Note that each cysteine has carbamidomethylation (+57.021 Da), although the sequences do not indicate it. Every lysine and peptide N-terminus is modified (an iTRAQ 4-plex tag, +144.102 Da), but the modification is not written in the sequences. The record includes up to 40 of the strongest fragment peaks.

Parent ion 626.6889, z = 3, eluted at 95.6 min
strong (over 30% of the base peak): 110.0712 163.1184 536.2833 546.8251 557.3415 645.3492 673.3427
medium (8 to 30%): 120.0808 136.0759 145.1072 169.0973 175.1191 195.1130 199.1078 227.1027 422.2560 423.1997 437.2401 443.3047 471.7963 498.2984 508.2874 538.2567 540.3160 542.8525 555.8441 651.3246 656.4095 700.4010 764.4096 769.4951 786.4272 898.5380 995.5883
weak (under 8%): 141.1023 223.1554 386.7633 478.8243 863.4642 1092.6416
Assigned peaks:
- 175.12: y1
- 557.34: y5
- 656.41: y6
- 769.50: y7
- 898.54: y8
- 995.59: y9
- 498.30: y9(2+)
- 1092.64: y10
- 546.83: y10(2+)
- 423.20: b2
- 536.28: b3
- 673.34: b4
- 786.43: b5
- 540.32: y5-NH3
- 508.29: a3
- 645.35: a4
- 141.10: internal PA-CO
- 169.10: internal PA
- 195.11: internal PP
- 199.11: internal PE-CO
- 227.10: internal PE
- 437.24: internal LPPE
- 110.07: immonium H
- 136.08: immonium Y
Proposed sequence: DYLHLPPEIVPATLR
Assignment confidence: secure
Also possible: none
Modified residues: only the fixed ones; Monoisotopic mass: 1877.0533 Da; Precursor error: -4.5 ppm; Backbone bonds with an ion: 10 of 14; From protein: Small ribosomal subunit protein eS10 (RPS10, P46783); Location: 81-95; Protein's organism: Homo sapiens; Neutral mass: 1877.045 Da

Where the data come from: Sample origin: Homo sapiens. Sample conditions: strain: HCT116; material: cells; health: colorectal cancer; itraq mix: metastatic clone (116, 117) vs non-metastatic parent clone (114, 115). Enzyme used for proteolysis: trypsin. Recorded on LTQ Orbitrap Velos.